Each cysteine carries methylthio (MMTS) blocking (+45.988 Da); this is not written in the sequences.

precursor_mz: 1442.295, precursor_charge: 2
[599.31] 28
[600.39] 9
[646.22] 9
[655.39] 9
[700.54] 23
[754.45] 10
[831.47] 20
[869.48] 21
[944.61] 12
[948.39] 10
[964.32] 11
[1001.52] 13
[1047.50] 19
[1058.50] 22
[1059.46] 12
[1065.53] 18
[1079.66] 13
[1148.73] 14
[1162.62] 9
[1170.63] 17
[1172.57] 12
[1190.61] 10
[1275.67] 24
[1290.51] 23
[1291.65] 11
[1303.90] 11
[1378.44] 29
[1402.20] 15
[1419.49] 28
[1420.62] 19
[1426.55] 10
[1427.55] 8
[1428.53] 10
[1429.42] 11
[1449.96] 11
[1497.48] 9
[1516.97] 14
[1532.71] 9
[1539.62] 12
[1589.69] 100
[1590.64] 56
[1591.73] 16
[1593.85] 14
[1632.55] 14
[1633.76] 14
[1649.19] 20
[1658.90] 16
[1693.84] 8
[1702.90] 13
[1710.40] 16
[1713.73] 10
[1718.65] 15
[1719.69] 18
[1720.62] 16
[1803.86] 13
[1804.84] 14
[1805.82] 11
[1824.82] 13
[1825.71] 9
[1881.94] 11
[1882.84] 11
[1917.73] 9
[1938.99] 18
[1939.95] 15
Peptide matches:
* DVLLLDVTPLTLGIETMGGIMTPLIEK with an M+1 precursor - 99%
PTMs: none | Chemical formula: C130H224N28O40S2 | Explained intensity: 57% | Bonds covered: 14 of 26 | Order not fixed by the main ion series: D1-T8, P9-L10, P23-K27
Peak labels:
[599.31] 28 y5
[600.39] 9 y5 isotope
[646.22] 9 ?
[655.39] 9 ?
[700.54] 23 y6
[754.45] 10 ?
[831.47] 20 y7
[869.48] 21 b8
[944.61] 12 y8
[948.39] 10 b9-H2O
[964.32] 11 ?
[1001.52] 13 y9
[1047.50] 19 ?
[1058.50] 22 y10
[1059.46] 12 y10 isotope
[1065.53] 18 ?
[1079.66] 13 b10
[1148.73] 14 ?
[1162.62] 9 b11-H2O
[1170.63] 17 ?
[1172.57] 12 y11-NH3
[1190.61] 10 ?
[1275.67] 24 b12-H2O
[1290.51] 23 y12
[1291.65] 11 y12 isotope
[1303.90] 11 ?
[1378.44] 29 ?
[1402.20] 15 ?
[1419.49] 28 y13
[1420.62] 19 y13 isotope
[1426.55] 10 ?
[1427.55] 8 ?
[1428.53] 10 ?
[1429.42] 11 ?
[1449.96] 11 ?
[1497.48] 9 ?
[1516.97] 14 ?
[1532.71] 9 y14
[1539.62] 12 ?
[1589.69] 100 y15
[1590.64] 56 y15 isotope
[1591.73] 16 ?
[1593.85] 14 ?
[1632.55] 14 ?
[1633.76] 14 ?
[1649.19] 20 ?
[1658.90] 16 ?
[1693.84] 8 b16
[1702.90] 13 y16
[1710.40] 16 ?
[1713.73] 10 ?
[1718.65] 15 ?
[1719.69] 18 ?
[1720.62] 16 ?
[1803.86] 13 y17
[1804.84] 14 y17 isotope
[1805.82] 11 ?
[1824.82] 13 b17
[1825.71] 9 b17 isotope
[1881.94] 11 b18
[1882.84] 11 b18 isotope
[1917.73] 9 ?
[1938.99] 18 b19
[1939.95] 15 b19 isotope

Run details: The enzyme used for digestion was trypsin. Recorded on LTQ Orbitrap Velos. MS2 resolution: low (0.5 m/z tolerance).